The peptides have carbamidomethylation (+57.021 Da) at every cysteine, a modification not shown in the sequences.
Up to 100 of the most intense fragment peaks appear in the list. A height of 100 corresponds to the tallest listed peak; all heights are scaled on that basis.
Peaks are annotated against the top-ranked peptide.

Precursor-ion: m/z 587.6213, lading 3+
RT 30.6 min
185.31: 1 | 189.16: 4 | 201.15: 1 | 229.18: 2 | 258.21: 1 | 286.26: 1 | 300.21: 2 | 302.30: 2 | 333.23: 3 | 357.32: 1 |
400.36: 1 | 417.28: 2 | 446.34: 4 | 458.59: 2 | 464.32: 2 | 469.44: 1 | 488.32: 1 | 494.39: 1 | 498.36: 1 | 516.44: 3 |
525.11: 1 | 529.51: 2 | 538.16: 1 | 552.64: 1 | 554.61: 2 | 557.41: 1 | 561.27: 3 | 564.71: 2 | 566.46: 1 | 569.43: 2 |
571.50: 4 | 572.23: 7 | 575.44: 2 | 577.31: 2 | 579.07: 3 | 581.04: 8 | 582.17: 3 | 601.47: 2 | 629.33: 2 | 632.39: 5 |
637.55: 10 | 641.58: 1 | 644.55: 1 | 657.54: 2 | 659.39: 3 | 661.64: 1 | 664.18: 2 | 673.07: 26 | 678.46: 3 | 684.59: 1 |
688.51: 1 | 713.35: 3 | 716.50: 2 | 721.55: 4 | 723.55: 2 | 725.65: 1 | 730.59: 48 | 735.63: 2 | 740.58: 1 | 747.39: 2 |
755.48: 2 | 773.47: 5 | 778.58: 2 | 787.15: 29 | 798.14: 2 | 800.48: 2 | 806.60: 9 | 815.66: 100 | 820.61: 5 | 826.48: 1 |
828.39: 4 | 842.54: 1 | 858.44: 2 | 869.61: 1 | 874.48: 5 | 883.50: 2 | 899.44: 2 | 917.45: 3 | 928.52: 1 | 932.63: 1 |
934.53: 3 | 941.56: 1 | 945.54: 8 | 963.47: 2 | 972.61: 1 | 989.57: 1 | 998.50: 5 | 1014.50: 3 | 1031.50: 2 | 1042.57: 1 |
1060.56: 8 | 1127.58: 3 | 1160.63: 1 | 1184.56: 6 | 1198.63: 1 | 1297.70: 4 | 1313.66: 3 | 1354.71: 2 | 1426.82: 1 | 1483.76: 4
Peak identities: 333.23 (y3+ +GEK) | 446.34 (y4+ +L) | 632.39 (y6+ +GE) | 516.44 (y9++ +RQD) | 581.04 (y10++ +E) | 637.55 (y11++ +L) | 673.07 (y12++ +A) | 730.59 (y13++ +D) | 787.15 (y14++ +L) | 815.66 (y15++ +G) | 189.16 (b2+ +MG) | 302.30 (b3+ +L) | 1014.50 (b9+) | 721.55 (y13-H2O++) | 806.60 (y15-H2O++) | 1297.70 (b12-H2O+)
Best candidate: MGLDALERQDGELGEK (high)
Backbone bonds with an ion: 11 of 15 | Stretches of unproven order: R8-Q9, G11-E12, G14-K16

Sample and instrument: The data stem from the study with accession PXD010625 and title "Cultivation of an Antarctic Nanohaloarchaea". Sample details: run type: fraction series; organism: Candidatus Nanohaloarchaeum antarcticus with Halorubrum lacusprofundi (enrichment co-culture); material: cells (whole cell protein extract); extract: SDS-PAGE gel slice, in-gel trypsin digest; fraction: gel slice below 52 kDa. Digest: trypsin. Acquisition was done on Orbitrap Fusion Lumos. Fragment tolerance: 0.5 m/z.